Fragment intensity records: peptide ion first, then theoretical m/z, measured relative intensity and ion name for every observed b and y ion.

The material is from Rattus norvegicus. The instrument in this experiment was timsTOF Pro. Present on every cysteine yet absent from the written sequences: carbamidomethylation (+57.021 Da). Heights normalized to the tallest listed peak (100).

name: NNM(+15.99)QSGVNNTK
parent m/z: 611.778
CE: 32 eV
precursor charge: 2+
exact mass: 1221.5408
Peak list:
376.129, 100 = b3
476.246, 73 = y4
362.203, 65 = y3
994.462, 45 = y9
847.427, 35 = y8
747.309, 34 = b7
719.368, 20 = y7
632.336, 18 = y6

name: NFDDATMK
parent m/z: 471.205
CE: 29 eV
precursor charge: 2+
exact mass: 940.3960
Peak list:
565.265, 100 = y5
450.238, 77 = y4
680.292, 60 = y6
278.153, 50 = y2
379.201, 37 = y3
827.360, 35 = y7
664.257, 31 = b6

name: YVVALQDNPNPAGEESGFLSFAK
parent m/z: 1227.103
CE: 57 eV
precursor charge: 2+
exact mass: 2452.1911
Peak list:
1000.510, 100 = b9
433.245, 56 = b4
263.139, 54 = b2
674.387, 48 = b6
362.207, 48 = b3
1339.664, 40 = b13
903.457, 38 = b8
985.499, 35 = y9
546.329, 34 = b5
1597.749, 34 = b15
856.456, 31 = y8
769.424, 30 = y7
1550.749, 28 = y15
1339.653, 14 = y13
789.414, 8 = b7
452.250, 7 = y4

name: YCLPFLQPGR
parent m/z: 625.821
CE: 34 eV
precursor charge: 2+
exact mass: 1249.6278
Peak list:
814.457, 100 = y7
329.193, 68 = y3
457.252, 64 = y4
927.541, 60 = y8
324.101, 56 = b2
717.404, 56 = y6
570.336, 50 = y5
534.238, 40 = b4
1087.572, 24 = y9
437.185, 7 = b3